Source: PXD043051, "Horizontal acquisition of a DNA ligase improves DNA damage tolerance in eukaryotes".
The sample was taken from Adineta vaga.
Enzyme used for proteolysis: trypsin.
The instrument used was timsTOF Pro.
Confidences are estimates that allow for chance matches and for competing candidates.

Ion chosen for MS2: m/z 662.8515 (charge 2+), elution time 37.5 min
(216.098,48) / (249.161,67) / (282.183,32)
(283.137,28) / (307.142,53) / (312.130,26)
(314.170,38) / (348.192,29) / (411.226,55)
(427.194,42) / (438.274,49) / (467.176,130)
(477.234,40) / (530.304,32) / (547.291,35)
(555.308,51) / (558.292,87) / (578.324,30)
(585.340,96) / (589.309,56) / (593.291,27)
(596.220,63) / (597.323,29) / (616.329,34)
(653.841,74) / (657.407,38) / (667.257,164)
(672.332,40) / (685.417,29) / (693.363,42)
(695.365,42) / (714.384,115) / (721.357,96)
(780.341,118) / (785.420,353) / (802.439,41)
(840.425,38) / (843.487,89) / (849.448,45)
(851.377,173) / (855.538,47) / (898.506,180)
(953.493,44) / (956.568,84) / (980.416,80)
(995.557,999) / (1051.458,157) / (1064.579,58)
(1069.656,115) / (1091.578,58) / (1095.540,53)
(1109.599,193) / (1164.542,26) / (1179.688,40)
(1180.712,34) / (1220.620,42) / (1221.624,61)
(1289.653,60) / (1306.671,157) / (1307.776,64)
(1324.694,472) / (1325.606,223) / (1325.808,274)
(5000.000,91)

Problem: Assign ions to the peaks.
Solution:
216.098 → b2
282.183 → int(PIA)
312.130 → b3-H2O
314.170 → int(IAE)
411.226 → int(PIAE)
427.194 → b4
438.274 → y3
555.308 → y9^2
558.292 → int(PIAEF)
585.340 → y4
653.841 → prec-H2O^2
714.384 → y5
721.357 → int(PIAEFY)
785.420 → y6
898.506 → y7
995.557 → y8
1109.599 → y9
1324.694 → prec

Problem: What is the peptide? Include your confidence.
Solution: NTNPIAEFYKK (confidence 0.99)

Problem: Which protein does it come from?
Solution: GTP:AMP phosphotransferase, mitochondrial (XAT740_LOCUS14113, A0A814I2B4, Adineta ricciae), residues 178 to 188 (shared; other genes: 2).

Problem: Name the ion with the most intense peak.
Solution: The ion observed at m/z 995.557 is y8. It represents the last 8 residues (PIAEFYKK), charge 1+.

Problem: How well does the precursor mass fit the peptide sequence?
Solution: Error in ppm: +4.6 (calculated m/z 662.8484).